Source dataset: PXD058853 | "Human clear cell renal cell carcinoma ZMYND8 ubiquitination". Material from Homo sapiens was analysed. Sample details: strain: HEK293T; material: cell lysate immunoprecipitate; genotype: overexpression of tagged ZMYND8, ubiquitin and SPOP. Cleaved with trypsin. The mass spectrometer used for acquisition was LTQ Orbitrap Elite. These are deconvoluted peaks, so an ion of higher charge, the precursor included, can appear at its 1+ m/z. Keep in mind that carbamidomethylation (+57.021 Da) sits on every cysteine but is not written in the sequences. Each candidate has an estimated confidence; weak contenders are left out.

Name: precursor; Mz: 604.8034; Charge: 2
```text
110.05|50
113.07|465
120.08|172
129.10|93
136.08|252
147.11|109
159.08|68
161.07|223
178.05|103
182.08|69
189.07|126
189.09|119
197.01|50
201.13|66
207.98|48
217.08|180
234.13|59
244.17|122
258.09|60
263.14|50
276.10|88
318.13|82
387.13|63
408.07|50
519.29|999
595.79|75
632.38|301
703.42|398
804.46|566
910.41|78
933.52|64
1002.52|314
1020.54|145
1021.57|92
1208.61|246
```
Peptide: GMSETALPGAFK
Conf.: confident
Alternatives: none
PTMs: none | Precursor error: +1.3 ppm | Bond coverage: 7 of 11 | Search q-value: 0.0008 | Protein: Myosin-9 (MYH9, P35579) | Location: 626-637 | Taxon: Homo sapiens | Termini: one end was not made by the enzyme | Residues whose order the peaks leave open: G1-M2, P8-F11
Marked peaks: 120.08 immonium F; 129.10 y1-H2O; 147.11 y1; 161.07 a2; 189.07 b2; 189.09 internal-SE-CO; 217.08 internal-SE; 258.09 b3-H2O; 276.10 b3; 318.13 internal-SET; 387.13 b4-H2O; 519.29 y5; 595.79 p-H2O 2+; 632.38 y6; 703.42 y7; 804.46 y8; 1002.52 y10-H2O; 1020.54 y10; 1208.61 p